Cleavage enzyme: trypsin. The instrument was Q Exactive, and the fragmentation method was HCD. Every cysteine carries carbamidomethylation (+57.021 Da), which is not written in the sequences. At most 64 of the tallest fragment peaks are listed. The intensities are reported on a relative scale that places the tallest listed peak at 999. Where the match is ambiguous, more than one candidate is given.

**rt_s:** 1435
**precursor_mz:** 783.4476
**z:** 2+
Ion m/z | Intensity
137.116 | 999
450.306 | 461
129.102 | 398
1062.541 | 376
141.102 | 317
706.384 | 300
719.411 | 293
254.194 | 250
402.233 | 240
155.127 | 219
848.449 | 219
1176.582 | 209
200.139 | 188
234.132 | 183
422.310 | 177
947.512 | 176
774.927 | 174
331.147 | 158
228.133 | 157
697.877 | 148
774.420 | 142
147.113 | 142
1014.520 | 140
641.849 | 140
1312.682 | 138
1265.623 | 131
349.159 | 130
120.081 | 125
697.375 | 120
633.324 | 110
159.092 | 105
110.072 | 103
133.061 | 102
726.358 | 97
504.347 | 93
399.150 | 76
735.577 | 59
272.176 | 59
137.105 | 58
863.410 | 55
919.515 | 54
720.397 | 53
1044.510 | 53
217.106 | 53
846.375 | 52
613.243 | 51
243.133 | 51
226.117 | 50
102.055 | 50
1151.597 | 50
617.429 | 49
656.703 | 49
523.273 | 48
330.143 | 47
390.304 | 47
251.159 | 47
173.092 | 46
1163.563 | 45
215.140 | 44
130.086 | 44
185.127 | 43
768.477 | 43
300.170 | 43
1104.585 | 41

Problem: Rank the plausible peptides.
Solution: R(+10)LGLPGDEVDNK(+8)VK(+8) (confident)

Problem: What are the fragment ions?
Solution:
* 137.116 = y1-H2O
* 450.306 = b4
* 1062.541 = b10
* 706.384 = b13^2
* 719.411 = b7
* 254.194 = y2
* 155.127 = y1
* 848.449 = b8
* 1176.582 = b11
* 422.310 = a4
* 947.512 = b9
* 774.927 = parent-NH3^2
* 697.877 = b13-NH3^2
* 1312.682 = b12
* 697.375 = b13-H2O^2
* 504.347 = y4
* 399.150 = internal PGDE
* 919.515 = a9
* 613.243 = internal PGDEVD
* 102.055 = Imm-E
* 390.304 = y3